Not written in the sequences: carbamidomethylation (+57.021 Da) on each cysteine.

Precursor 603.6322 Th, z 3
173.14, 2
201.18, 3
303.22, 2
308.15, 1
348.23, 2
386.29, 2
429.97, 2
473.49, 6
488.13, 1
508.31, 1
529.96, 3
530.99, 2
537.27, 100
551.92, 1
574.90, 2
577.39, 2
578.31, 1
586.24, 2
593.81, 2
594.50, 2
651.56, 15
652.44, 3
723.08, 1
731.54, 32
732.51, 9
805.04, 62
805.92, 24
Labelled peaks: 386.29 y4 | 429.97 y8^2 | 473.49 y9^2 +S | 529.96 y10^2 +L | 593.81 y11^2 +Q | 651.56 y12^2 +D | 731.54 y13^2 +C | 805.04 y14^2 +F | 537.27 y14^3 | 574.90 y15^3 +L | 201.18 b2 +SL | 348.23 b3 +F
Peptide: SLFCDQLSACLKPGGR
Estimated confidence: 99%
Not ruled out: none in contention
Calculated mass: 1807.8709 Da
Intensity explained: 81%
Bond coverage: 9 of 15
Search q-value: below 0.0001
Neutral mass: 1807.875 Da

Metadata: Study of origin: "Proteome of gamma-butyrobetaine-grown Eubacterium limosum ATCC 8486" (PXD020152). Sample source (organism): Eubacterium limosum. Recorded for this sample: strain: ATCC 8486; genome: CP019962.1; material: cells; treatment: gamma-butyrobetaine as growth substrate; dose: 50 mM; medium: defined anaerobic low salt medium. The proteins were cleaved with trypsin. MS/MS acquired on Orbitrap Fusion. Fragments were measured at unit resolution, so match them within 0.5 m/z.